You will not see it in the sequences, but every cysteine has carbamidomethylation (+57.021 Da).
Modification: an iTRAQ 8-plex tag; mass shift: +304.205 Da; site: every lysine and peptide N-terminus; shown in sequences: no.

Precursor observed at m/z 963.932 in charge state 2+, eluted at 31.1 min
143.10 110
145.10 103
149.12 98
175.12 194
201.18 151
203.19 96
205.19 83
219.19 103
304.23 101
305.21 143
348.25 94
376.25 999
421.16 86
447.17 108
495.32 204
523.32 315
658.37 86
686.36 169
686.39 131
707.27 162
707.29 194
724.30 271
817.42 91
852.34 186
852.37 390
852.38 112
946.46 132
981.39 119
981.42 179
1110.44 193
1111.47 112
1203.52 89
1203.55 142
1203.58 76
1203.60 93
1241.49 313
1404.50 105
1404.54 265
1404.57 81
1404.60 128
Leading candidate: AFYMEEGAPYCER - 99%
PTMs: only the fixed ones
Formula: C78[13C]7H123N20[15N]O26S2
Bonds covered: 8 of 12
Precursor neutral mass: 1925.849 Da
Residues the ladder does not order: G7-A8, P9-E12
Assignments:
y(1)	175.12
whole tag	305.21
a(1)	348.25
b(1)	376.25
internal-PYC	421.16
y(3)-NH3	447.17
a(2)	495.32
b(2)	523.32
b(3)	686.39
y(5)-NH3	707.29
y(5)	724.30
b(4)	817.42
y(7)	852.37
b(5)	946.46
y(8)	981.42
y(9)	1110.44
b(8)	1203.55
y(10)	1241.49
y(11)	1404.54

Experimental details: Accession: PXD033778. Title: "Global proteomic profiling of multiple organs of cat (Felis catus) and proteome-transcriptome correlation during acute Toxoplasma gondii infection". This one is from Felis catus. Sample conditions: time: 7 days post-infection. Digestion was done with trypsin. The mass spectrometer was TripleTOF 5600.